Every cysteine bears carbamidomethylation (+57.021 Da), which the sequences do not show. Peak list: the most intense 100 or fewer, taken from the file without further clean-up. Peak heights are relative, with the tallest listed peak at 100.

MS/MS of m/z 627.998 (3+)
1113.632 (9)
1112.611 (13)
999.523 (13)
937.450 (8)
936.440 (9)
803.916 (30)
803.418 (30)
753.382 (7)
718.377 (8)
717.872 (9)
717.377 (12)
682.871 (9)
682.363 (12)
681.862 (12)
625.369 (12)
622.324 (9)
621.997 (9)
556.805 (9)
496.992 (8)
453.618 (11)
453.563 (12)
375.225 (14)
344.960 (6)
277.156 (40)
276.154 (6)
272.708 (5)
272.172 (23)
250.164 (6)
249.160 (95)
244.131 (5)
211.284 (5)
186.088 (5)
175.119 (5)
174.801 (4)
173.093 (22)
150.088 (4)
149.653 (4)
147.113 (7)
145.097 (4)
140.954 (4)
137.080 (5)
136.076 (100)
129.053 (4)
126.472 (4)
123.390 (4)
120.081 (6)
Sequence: YLTAASYLQM[Oxidation]VHIVEK
Confidence in the match: firm, 99%
Explained intensity: 73%
Bonds covered: 9 of 15
Source protein: Zinc finger and BTB domain-containing protein 6 (ZBTB6, Q15916)
Species: Homo sapiens
Order not shown by the fragments: Y1-L2, T3-A4, S6-Y7, Q9-V11, H12-I13
Labelled peaks: [(136.076, "Imm-Y"), (137.080, "Imm-Y M+1"), (145.097, "int(TA-28)"), (147.113, "y1"), (173.093, "int(TA)"), (244.131, "int(TAA)"), (249.160, "a2"), (250.164, "a2 M+1"), (276.154, "y2"), (277.156, "b2"), (375.225, "y3"), (556.805, "y9^2"), (621.997, "parent-18^3"), (622.324, "parent-17^3"), (625.369, "y5"), (681.862, "y11^2"), (682.363, "y11^2 M+1"), (717.377, "y12^2"), (803.418, "y14^2"), (803.916, "y14^2 M+1"), (999.523, "y8"), (1112.611, "y9")]

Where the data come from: Organism: Homo sapiens. The proteins were cleaved with trypsin. The data were collected using HCD fragmentation.